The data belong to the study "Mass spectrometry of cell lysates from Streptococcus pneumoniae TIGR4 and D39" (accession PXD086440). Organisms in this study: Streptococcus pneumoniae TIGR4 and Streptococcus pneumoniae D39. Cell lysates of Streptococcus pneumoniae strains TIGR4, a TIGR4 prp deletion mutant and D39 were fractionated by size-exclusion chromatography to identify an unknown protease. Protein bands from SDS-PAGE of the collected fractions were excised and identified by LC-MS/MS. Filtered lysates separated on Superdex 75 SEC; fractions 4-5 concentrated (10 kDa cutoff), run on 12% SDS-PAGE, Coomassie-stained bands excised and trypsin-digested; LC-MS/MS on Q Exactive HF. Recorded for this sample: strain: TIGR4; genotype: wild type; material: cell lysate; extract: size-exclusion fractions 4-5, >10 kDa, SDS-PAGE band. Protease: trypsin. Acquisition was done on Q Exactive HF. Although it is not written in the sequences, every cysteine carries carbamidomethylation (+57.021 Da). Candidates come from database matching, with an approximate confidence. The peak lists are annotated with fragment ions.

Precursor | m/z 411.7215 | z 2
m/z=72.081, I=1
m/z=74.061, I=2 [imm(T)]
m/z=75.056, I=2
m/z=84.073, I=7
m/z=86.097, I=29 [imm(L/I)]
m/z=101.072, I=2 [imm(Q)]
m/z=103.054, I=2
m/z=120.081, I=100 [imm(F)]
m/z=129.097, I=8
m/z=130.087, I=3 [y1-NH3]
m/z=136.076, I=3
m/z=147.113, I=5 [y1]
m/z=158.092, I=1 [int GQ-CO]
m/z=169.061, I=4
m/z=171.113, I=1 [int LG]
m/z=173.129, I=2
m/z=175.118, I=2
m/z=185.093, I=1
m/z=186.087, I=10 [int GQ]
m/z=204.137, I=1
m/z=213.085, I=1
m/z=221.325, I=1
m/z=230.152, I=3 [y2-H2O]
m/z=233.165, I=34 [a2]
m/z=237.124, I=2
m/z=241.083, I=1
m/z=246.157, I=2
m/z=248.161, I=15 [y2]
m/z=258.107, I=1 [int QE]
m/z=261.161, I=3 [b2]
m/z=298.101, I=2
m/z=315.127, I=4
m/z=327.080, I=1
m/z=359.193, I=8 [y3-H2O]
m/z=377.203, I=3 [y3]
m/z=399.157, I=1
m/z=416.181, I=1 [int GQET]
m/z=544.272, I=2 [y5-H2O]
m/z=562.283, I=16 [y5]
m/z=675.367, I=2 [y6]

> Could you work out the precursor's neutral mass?
821.428 Da, where the mass equals 2 times (m/z − 1.00728).

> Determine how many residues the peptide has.
Residue count: 7.

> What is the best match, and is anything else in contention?
#1 FLGQETK: confident

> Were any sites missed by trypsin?
The peptide contains none.

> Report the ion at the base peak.
At m/z 120.081: imm(F), corresponding to the immonium ion of phenylalanine.

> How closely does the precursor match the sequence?
The calculated m/z is 411.7214, so the error is +0.2 ppm.

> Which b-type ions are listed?
b2.